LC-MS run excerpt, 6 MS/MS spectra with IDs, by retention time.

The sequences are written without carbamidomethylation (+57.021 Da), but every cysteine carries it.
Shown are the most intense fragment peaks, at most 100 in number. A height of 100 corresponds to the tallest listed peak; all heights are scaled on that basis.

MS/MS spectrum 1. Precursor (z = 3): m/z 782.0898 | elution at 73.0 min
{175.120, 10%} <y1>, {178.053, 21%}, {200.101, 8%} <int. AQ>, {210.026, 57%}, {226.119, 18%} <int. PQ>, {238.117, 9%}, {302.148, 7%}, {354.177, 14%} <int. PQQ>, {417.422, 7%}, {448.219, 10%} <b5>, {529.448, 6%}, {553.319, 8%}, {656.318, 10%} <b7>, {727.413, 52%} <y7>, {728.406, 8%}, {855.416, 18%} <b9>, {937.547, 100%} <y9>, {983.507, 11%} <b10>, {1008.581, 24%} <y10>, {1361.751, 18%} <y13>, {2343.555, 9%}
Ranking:
- GAFTAAHAQKPQQAPLPPASLSR, fairly high, 90%

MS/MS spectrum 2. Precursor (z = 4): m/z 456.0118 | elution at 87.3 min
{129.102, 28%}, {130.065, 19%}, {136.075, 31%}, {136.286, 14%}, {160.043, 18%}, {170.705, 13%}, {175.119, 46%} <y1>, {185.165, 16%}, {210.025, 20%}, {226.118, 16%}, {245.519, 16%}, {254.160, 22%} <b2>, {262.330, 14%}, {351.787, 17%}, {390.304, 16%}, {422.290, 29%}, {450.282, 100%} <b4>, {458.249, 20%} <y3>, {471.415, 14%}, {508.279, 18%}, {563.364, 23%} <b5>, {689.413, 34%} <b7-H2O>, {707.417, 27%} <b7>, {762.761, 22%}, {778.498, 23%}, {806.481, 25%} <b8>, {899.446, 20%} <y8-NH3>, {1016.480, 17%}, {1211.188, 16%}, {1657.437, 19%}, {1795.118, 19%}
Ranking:
- RPPVLGSVVGTGSRPWR, fairly high, 90%

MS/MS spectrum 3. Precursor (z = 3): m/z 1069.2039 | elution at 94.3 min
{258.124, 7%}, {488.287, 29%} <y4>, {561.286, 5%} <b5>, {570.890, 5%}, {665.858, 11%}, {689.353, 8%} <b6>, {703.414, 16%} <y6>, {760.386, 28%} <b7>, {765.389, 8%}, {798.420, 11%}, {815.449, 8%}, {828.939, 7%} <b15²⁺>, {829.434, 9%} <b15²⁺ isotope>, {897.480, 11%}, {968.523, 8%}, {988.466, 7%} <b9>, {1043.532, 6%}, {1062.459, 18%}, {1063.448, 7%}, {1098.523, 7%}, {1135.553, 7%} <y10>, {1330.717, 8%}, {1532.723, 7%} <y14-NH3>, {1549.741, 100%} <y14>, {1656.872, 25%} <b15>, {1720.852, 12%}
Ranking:
- KIMGMQAPMKEQIAVPTSEESTDSKPLMK, fairly high, 90%

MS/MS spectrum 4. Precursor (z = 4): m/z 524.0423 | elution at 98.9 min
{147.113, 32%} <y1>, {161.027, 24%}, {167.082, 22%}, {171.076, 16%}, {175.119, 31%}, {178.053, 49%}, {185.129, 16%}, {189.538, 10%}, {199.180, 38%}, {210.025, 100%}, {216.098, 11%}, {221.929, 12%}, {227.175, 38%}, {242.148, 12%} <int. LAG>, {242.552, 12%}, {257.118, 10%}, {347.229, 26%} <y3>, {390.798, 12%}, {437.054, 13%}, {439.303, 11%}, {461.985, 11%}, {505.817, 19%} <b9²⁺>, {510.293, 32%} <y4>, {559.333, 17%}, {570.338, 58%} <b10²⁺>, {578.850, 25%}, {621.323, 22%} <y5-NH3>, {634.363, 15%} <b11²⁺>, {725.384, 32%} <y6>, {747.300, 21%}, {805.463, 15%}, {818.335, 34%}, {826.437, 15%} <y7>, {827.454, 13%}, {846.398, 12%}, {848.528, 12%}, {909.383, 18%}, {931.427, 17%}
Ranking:
- FRVRPLLAGEQTSQYSLK, fairly high, 90%

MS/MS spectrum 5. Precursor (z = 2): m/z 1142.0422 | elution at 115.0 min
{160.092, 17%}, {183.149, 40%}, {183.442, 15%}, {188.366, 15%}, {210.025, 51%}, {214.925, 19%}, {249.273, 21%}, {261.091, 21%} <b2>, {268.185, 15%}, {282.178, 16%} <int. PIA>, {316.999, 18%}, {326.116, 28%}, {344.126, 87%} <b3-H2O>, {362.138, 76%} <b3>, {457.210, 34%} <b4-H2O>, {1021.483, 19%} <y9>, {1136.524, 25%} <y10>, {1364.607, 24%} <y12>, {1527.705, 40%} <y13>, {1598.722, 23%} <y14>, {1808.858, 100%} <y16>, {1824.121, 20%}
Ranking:
- EMTIPIAYLDDESERTNASK, fairly high, 90%

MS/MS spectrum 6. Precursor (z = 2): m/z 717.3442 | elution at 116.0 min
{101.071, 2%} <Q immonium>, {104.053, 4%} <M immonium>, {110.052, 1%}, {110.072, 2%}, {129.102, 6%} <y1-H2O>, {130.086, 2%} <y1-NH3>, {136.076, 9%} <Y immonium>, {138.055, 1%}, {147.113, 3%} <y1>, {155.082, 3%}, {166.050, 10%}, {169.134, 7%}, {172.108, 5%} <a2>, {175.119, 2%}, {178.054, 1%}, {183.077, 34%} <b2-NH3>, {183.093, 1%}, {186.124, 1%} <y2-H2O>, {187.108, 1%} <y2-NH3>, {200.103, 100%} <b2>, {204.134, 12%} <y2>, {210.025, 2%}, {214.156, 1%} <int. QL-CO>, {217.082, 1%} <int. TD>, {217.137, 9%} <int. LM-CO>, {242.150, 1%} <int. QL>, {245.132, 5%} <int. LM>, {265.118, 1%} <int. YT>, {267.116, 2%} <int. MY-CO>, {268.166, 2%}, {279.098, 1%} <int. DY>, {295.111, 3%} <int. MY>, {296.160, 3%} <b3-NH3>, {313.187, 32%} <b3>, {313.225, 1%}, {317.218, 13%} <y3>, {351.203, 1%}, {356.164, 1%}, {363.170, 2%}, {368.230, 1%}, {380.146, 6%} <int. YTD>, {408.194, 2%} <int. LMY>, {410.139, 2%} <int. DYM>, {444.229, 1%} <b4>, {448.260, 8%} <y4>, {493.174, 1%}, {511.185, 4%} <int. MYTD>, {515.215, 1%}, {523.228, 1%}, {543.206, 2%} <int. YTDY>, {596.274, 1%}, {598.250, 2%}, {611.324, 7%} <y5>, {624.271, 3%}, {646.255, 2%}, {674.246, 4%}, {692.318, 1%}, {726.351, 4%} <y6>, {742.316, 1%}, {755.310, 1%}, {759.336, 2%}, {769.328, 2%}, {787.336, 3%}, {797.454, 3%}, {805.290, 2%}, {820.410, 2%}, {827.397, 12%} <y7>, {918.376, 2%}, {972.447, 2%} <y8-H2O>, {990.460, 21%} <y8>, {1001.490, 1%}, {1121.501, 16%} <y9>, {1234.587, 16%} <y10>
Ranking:
- AQLMYTDYMLGK, high, 99%

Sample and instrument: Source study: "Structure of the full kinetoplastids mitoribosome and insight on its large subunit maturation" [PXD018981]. The study's record names Leishmania tarentolae and Trypanosoma cruzi cruzi. The peptides result from digestion with trypsin. The spectra come from Q Exactive, and fragmentation was by HCD.